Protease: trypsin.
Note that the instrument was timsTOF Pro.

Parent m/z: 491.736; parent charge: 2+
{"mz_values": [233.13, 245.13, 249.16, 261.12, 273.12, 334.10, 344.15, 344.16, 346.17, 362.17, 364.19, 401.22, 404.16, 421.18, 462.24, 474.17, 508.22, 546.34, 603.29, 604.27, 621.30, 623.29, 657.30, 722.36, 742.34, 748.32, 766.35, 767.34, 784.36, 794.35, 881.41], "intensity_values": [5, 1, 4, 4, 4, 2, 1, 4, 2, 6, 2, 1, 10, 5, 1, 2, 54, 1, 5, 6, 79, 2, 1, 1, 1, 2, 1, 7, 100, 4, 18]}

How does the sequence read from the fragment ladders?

The uncharged mass of the precursor at m/z 491.736 (2+) is 981.457 Da.

y series, reading in from the C-terminus, initial value water plus a proton (19.018):
y? 421.18: +402.16 = a gap, left open
y? 508.22: +87.04 = S
y? 621.30: +113.08 = L/I
y? 784.36: +163.06 = Y
y? 881.41: +97.05 = P
How far from the last y ion to MH+? 101.05 = T

Combined: TPYLS(402.16 Da). These steps give only the mass of each gap. L is written for L/I.

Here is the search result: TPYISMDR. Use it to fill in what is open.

Gap 402.16 -> MDR (402.169)
Calculated mass 981.459 Da; observed 981.457 Da.

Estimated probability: 0.99
Identified fragments: 421.18 -> y3 +MDR | 508.22 -> y4 +S | 621.30 -> y5 +I | 784.36 -> y6 +Y | 881.41 -> y7 +P | 362.17 -> b3 +TPY | 273.12 -> y2-17 | 404.16 -> y3-17 | 603.29 -> y5-18 | 604.27 -> y5-17 | 766.35 -> y6-18 | 767.34 -> y6-17 | 344.16 -> b3-18 | 233.13 -> int PY-28 | 261.12 -> int PY | 334.10 -> int SMD